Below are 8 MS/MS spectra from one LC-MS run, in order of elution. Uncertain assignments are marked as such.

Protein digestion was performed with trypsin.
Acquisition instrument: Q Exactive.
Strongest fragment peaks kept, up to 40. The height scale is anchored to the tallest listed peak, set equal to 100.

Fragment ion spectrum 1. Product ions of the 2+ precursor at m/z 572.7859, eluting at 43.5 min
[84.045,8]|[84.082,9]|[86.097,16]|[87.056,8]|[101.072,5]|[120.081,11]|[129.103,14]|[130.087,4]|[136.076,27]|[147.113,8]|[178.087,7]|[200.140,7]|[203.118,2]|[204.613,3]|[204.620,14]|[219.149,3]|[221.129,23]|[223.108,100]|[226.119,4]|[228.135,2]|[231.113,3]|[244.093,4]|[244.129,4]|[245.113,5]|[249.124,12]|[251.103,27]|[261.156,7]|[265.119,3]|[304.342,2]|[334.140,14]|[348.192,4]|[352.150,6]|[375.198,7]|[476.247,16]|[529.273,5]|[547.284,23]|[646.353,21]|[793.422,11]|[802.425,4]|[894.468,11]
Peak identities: immonium K-17 (84.082), immonium N (87.056), immonium F (120.081), y_1-18 (129.103), y_1-17 (130.087), immonium Y (136.076), y_1 (147.113), internal TF-28 (221.129), a_2 (223.108), internal TF-18 (231.113), y_2-17 (244.129), internal TF (249.124), b_2 (251.103), y_2 (261.156), internal YT (265.119), b_3-18 (334.140), internal TFV (348.192), b_3 (352.150), y_3 (375.198), y_4 (476.247), y_9^2+ (529.273), y_5 (547.284), y_6 (646.353), y_7 (793.422), y_8 (894.468)
Peptide candidates:
* SYTFVATNNK, very strong
PTMs: none | Backbone bonds with an ion: 9 of 9 | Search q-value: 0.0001 | Order taken from the database: none

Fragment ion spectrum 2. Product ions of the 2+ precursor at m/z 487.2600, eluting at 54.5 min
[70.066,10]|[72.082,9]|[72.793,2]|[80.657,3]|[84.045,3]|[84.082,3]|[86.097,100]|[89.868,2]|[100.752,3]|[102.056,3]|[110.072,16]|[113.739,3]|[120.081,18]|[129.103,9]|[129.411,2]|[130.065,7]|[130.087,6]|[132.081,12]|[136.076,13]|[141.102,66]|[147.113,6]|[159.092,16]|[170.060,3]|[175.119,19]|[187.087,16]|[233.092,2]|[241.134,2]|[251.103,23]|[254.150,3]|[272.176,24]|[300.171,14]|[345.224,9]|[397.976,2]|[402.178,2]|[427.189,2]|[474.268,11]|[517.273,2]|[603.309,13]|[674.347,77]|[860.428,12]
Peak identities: immonium E-18 (84.045), immonium L/I (86.097), immonium E (102.056), immonium W (159.092), y_1 (175.119), a_2 (272.176), b_2 (300.171), y_3 (345.224), y_4 (474.268), y_5 (603.309), y_6 (674.347), y_7 (860.428)
Peptide candidates:
* LWAEEGIR, very strong
PTMs: none | Backbone bonds with an ion: 6 of 7 | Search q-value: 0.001 | Order taken from the database: G6-I7

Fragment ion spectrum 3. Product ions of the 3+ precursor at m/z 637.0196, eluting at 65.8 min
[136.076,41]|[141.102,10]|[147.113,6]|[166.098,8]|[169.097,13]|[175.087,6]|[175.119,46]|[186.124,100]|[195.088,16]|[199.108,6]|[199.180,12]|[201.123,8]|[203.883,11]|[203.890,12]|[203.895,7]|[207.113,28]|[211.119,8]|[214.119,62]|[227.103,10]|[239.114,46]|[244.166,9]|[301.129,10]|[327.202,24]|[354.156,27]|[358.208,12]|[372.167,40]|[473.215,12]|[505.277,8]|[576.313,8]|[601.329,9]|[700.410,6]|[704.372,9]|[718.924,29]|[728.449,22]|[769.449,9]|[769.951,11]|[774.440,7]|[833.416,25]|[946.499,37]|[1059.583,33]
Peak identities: immonium Y (136.076), y_1 (175.119), a_2 (207.113), b_3-18 (354.156), b_3 (372.167), b_4 (473.215), y_12^2+ (718.924), y_6 (728.449), y_13^2+ (769.449), y_13^2+ M+1 (769.951)
Peptide candidates:
* AYHTPEIVNRPMLVLR, strong
PTMs: none | Backbone bonds with an ion: 4 of 15 | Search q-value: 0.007 | Order taken from the database: A1-H3, P5-R10, P11-L15
Probably mixed in: NVIIEQAFGGPK [z=2] - y_1 (147.113), b_2 (214.119), y_2 (244.166), b_3 (327.202), y_4 (358.208), y_5 (505.277), y_6 (576.313), y_7 (704.372), y_8 (833.416), y_9 (946.499), y_10 (1059.583)

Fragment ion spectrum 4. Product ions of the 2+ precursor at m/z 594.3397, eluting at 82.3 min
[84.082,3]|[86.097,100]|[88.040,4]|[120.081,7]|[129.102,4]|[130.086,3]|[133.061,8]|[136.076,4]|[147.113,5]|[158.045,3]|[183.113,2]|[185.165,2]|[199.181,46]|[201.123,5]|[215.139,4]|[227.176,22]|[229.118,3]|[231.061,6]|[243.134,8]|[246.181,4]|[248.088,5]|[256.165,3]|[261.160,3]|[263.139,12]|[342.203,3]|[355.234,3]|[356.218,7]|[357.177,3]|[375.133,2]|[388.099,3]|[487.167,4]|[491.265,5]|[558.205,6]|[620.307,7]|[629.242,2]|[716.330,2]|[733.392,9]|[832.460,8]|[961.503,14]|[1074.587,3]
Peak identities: immonium K-17 (84.082), immonium L/I (86.097), y_1-18 (129.102), y_1-17 (130.086), y_1 (147.113), a_2 (199.181), internal EV-28 (201.123), internal LE-28 (215.139), b_2 (227.176), internal EV (229.118), internal LE (243.134), y_2 (246.181), internal LEV (342.203), b_3 (356.218), internal IEN (357.177), internal ENM (375.133), y_4 (491.265), y_5 (620.307), y_6 (733.392), y_7 (832.460), y_8 (961.503), y_9 (1074.587)
Peptide candidates:
* ILEVIENMVK, very strong
PTMs: none | Backbone bonds with an ion: 8 of 9 | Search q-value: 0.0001 | Order taken from the database: N7-M8

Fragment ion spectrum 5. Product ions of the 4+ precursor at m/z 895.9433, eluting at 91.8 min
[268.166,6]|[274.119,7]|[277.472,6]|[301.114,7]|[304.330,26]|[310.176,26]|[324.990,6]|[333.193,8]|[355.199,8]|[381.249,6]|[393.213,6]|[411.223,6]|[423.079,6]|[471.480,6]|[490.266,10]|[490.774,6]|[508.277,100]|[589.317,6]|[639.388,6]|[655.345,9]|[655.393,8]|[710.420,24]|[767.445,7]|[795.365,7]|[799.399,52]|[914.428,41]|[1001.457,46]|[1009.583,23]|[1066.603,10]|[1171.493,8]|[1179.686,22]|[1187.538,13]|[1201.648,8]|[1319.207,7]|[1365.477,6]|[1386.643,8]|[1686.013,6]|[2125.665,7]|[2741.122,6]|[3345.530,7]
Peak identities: internal WS (274.119), y_2 (310.176), b_4 (355.199), y_3-18 (393.213), y_3 (411.223), y_4-18 (490.266), y_4 (508.277), y_5 (655.345), b_7 (710.420), y_7 (799.399), y_8 (914.428), y_9 (1001.457), b_9 (1009.583), b_10 (1066.603), b_11 (1179.686), y_10 (1187.538)
Peptide candidates:
* APSVKQVWIGLQYESGPKDFYWSDGSFPTYK, strong
PTMs: none | Backbone bonds with an ion: 13 of 30 | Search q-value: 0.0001 | Order taken from the database: A1-V4, K5-V7, W8-I9, Q12-Y21, G25-S26, Y30-K31

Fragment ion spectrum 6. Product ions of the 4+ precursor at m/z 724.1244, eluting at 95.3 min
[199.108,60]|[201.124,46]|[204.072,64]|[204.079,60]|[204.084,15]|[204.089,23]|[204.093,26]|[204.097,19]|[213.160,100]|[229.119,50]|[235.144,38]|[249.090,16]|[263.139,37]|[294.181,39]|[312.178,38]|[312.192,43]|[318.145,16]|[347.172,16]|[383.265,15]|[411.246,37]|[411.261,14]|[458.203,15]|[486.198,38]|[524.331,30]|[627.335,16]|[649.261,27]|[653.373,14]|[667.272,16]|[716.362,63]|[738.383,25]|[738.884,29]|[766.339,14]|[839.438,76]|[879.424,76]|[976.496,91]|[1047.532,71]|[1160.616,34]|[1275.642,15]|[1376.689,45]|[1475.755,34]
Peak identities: internal PT (199.108), internal VT (201.124), b_2 (213.160), internal VE (229.119), internal YV-28 (235.144), internal YV (263.139), internal PTI-18 (294.181), y_2 (312.178), internal PTI (312.192), internal PGY (318.145), y_3 (411.246), internal PTIV (411.261), y_4 (524.331), internal PTIVTD (627.335), y_5 (653.373), b_7 (716.362), y_13^2+ (738.383), y_13^2+ M+1 (738.884), y_7 (839.438), b_8 (879.424), y_8 (976.496), y_9 (1047.532), y_10 (1160.616), y_11 (1275.642), y_12 (1376.689), y_13 (1475.755)
Peptide candidates:
* VLEGPGYYVEPTIVTDLAHDAEIVHR, very strong
PTMs: none | Backbone bonds with an ion: 14 of 25 | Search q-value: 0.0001 | Order taken from the database: V1-L2, E3-Y7, V9-I13, D20-A21, H25-R26

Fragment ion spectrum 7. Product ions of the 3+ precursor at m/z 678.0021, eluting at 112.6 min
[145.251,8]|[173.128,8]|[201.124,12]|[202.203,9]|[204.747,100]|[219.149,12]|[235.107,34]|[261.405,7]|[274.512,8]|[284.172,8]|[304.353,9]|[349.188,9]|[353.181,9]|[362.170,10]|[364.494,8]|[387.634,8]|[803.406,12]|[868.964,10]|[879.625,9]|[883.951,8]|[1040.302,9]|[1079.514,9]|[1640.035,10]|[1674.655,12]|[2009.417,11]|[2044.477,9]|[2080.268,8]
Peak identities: a_2 (173.128), b_2 (201.124), y_2 (284.172), y_6 (803.406), y_8 (1079.514)
Peptide candidates:
* ISFVDFMLFEYLDQHK, strong
PTMs: none | Backbone bonds with an ion: 4 of 15 | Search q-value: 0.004 | Order taken from the database: I1-S2, F3-L8, F9-E10, Y11-Q14, H15-K16

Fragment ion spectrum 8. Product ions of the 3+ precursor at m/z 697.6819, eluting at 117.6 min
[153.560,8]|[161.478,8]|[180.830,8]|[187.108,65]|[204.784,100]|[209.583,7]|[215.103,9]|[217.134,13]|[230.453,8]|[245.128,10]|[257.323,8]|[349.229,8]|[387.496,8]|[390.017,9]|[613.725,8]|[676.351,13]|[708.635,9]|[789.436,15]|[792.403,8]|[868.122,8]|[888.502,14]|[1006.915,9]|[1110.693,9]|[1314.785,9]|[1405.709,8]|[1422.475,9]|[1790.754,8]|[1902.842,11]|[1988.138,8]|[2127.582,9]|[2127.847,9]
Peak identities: a_2 (187.108), b_2 (215.103), y_6 (676.351), y_7 (789.436), y_8 (888.502)
Peptide candidates:
* DVGDTPFWDAVVITALDEK, weak